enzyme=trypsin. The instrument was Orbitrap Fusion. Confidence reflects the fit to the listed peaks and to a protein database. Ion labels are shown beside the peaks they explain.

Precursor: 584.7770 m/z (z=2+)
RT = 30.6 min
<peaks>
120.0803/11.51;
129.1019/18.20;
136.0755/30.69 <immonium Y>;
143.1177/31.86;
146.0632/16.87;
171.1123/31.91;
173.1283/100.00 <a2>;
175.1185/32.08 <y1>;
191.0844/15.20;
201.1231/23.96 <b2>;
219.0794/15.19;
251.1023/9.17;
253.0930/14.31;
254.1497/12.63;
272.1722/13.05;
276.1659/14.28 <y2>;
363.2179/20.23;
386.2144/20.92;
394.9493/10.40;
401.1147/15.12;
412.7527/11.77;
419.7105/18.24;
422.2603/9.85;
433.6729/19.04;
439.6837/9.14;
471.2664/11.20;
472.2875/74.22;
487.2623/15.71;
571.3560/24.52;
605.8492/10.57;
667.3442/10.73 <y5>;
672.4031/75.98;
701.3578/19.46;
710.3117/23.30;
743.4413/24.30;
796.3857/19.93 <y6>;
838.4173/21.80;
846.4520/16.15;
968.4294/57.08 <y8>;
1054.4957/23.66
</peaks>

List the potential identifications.
- SLGDEYVETR (0.99)

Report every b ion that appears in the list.
b2.